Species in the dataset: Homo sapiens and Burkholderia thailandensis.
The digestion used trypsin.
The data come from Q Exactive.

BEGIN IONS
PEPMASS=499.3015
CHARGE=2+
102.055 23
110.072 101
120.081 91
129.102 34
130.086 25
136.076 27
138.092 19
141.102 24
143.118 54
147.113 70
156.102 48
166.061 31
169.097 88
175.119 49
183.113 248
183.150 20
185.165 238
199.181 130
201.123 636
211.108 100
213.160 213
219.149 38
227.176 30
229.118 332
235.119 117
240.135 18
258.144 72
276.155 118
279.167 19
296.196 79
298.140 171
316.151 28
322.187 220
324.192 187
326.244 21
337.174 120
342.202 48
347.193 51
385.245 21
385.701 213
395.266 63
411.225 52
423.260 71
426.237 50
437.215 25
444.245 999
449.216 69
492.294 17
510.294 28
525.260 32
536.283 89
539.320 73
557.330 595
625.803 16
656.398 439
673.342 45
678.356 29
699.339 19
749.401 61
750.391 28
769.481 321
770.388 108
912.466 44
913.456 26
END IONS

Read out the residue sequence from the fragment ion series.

The precursor's neutral mass is 996.588 Da, given m/z 499.3015 and charge 2+.

y ions: C-terminus first, starting mass water plus a proton (19.018):
y1 147.113: +128.095 = K
y2 276.155: +129.042 = E
y3 347.193: +71.038 = A
y4 444.245: +97.052 = P
y5 557.330: +113.085 = L/I
y6 656.398: +99.068 = V
y7 769.481: +113.083 = L/I
The last y ion falls 228.11 short of MH+, which corresponds to a gap (could be D + L/I, or E + V, in either order)

The b ladder begins at 1.007 (a proton) and is read from the N-terminus:
b2 229.118: +228.111 = a gap (could be D + L/I, or E + V, or M + P, in either order)
b3 342.202: +113.084 = L/I

Result: [228.111]LVLPAEK, incomplete where a mass is shown. I and L are not distinguished.

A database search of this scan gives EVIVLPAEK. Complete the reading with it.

The gap of 228.111 is EV, calculated 228.111.
Whole peptide: calculated 996.586 Da, measured 996.588.

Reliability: 0.99
Fragment matches:
y1	147.11
y2	276.16
y3	347.19
y4	444.25
y5	557.33
y5^2	279.17
y6	656.40
y7	769.48
y7^2	385.25
b2	229.12
b3	342.20
y1-18	129.10
y1-17	130.09
y2-18	258.14
y4-18	426.24
y5-18	539.32
b2-18	211.11
b3-18	324.19
b4-18	423.26
a1	102.06
a2	201.12
internal PA-28	141.10
internal PA	169.10
internal VI-28	185.17
internal VI	213.16
internal PAE	298.14
internal IVL	326.24
internal LPAE	411.23